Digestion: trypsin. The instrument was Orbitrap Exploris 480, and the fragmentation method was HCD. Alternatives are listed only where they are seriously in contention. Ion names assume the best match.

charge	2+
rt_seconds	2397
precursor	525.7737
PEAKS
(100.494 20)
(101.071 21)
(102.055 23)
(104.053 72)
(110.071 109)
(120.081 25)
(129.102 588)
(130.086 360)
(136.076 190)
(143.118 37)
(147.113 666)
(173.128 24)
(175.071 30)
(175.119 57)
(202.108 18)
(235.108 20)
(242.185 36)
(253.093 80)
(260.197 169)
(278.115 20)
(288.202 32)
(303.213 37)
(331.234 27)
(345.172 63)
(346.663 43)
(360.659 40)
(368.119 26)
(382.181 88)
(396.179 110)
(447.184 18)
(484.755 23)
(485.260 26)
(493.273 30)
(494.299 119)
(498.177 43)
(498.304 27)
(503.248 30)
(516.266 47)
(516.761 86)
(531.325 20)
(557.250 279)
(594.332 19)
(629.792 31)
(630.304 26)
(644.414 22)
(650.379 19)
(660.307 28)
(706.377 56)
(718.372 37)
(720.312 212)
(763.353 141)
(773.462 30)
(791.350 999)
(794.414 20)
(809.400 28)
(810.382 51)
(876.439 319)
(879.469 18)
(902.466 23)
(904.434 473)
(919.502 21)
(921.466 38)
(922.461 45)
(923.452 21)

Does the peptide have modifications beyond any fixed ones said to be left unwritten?
No, nothing to report.

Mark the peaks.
[(147.113, "y1 +K"), (260.197, "y2 +I"), (331.234, "y3 +A"), (494.299, "y4 +Y"), (706.377, "y6 +PD"), (919.502, "y8 +GR"), (345.172, "b3 +MGR"), (557.250, "b5 +PD"), (720.312, "b6 +Y"), (360.659, "b6^2"), (791.350, "b7 +A"), (396.179, "b7^2"), (904.434, "b8 +I"), (129.102, "y1-18"), (130.086, "y1-17"), (242.185, "y2-18"), (902.466, "y8-17"), (763.353, "a7"), (876.439, "a8"), (235.108, "internal YA"), (447.184, "internal PDYA"), (104.053, "Imm-M"), (136.076, "Imm-Y")]

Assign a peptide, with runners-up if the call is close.
1) MGRPDYAIK (99%)

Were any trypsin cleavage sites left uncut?
No, none.

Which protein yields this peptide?
TPR domain-containing protein (BT_3937, Q8A0T4, Bacteroides thetaiotaomicron), residues 41 to 49; the same sequence is also encoded elsewhere (other genes: 6).

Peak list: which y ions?
y1, y2, y3, y4, y6 and y8.